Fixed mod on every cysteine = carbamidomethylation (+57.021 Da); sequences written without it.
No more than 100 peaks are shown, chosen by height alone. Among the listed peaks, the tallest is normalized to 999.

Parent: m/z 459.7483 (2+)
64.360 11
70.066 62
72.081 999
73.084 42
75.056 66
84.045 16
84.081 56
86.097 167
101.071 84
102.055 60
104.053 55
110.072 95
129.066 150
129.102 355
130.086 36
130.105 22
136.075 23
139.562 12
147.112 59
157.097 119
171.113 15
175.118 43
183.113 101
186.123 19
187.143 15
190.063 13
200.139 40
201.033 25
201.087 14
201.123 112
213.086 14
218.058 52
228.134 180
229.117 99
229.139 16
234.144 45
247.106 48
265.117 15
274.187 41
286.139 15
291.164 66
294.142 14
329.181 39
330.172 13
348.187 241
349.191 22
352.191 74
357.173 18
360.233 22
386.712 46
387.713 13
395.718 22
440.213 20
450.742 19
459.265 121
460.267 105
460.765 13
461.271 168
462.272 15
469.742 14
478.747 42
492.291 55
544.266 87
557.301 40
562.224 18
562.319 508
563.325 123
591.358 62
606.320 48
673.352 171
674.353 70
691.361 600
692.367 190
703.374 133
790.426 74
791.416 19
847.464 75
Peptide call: AGVETLGGSK
Assignment confidence: 99%
Molecular formula: C38H67N11O15 | Monoisotopic mass: 917.4818 Da | Cleavages seen: 7 of 9 | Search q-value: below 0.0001 | From protein: Apolipophorins (100120378, A0A7M7G5E8) | Position in protein: 1082-1091 | Taxon: Nasonia vitripennis
Annotated peaks: 147.112: y1, 234.144: y2, 291.164: y3, 348.187: y4, 562.319: y6, 691.361: y7, 790.426: y8, 395.718: y8(2+), 129.066: b2, 228.134: b3, 357.173: b4, 129.102: y1-H2O, 130.086: y1-NH3, 330.172: y4-H2O, 673.352: y7-H2O, 386.712: y8-H2O(2+), 440.213: b5-H2O, 101.071: a2, 200.139: a3, 329.181: a4, 450.742: p-H2O(2+), 157.097: internal GV, 171.113: internal LG, 201.123: internal VE-CO, 229.117: internal VE, 286.139: internal GVE, 72.081: imm V, 84.045: imm E-H2O, 84.081: imm K-NH3, 86.097: imm L/I, 102.055: imm E, 73.084: imm V isotope, 130.105: y1-H2O isotope, 229.139: b3 isotope, 349.191: y4 isotope, 563.325: y6 isotope, 674.353: y7-H2O isotope, 692.367: y7 isotope

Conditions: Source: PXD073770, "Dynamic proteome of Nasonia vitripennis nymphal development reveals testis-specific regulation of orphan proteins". The sample was prepared from Nasonia vitripennis. Proteins were subjected to digestion with trypsin. The mass spectrometer used for acquisition was Q Exactive HF.